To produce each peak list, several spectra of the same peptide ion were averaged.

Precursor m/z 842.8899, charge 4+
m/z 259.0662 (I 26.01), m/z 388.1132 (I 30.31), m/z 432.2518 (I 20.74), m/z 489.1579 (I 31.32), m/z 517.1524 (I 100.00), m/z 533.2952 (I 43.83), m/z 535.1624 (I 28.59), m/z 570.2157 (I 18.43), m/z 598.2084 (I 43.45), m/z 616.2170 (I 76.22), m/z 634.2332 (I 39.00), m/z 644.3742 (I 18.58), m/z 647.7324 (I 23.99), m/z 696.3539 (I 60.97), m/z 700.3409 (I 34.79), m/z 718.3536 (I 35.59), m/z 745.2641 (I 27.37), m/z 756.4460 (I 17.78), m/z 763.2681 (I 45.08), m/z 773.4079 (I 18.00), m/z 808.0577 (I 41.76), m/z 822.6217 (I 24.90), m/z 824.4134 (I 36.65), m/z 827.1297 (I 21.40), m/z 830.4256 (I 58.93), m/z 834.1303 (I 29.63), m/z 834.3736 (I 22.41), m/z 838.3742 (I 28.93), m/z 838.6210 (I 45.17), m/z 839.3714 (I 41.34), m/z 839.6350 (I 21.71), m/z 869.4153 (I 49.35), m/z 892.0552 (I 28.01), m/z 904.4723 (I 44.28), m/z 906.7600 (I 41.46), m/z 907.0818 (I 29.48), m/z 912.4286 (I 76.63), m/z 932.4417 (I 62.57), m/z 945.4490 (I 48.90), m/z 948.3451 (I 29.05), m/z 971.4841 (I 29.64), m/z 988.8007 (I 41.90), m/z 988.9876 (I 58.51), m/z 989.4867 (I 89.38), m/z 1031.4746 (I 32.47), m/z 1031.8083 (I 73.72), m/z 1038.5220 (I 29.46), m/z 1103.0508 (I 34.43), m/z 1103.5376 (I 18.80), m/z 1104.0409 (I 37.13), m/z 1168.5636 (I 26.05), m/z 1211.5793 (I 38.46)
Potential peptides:
1. EM(ox)EEVEGQSEEVIFDHLHATAFQYTSLGR	99%
PTMs: oxidation on M2
Calculated monoisotopic mass: 3367.5303 Da
Explained intensity: 63%
Order taken from the database: E1-M2, G7-Q8, S9-E10, F14-A21, S26-R29
Peak identities: {"432.2518": "y4", "533.2952": "y5 +T", "696.3539": "y6 +Y", "824.4134": "y7 +Q", "971.4841": "y8 +F", "932.4417": "y16++", "988.9876": "y17++ +I", "1038.5220": "y18++ +V", "1103.0508": "y19++ +E", "869.4153": "y23+++", "912.4286": "y24+++ +E", "945.4490": "y25+++ +V", "1031.4746": "y27+++ +EE", "535.1624": "b4", "634.2332": "b5 +V", "763.2681": "b6 +E", "948.3451": "b8 +GQ", "259.0662": "b2-H2O", "388.1132": "b3-H2O", "517.1524": "b4-H2O", "616.2170": "b5-H2O", "745.2641": "b6-H2O", "838.3742": "precursor-H2O++++", "838.6210": "precursor-NH3++++", "989.4867": "y17++ isotope", "1031.8083": "y27+++ isotope", "1103.5376": "y19++ isotope", "1104.0409": "y19++ 2nd isotope"}

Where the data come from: The biological material was derived from Zea mays. Fragmentation | CID.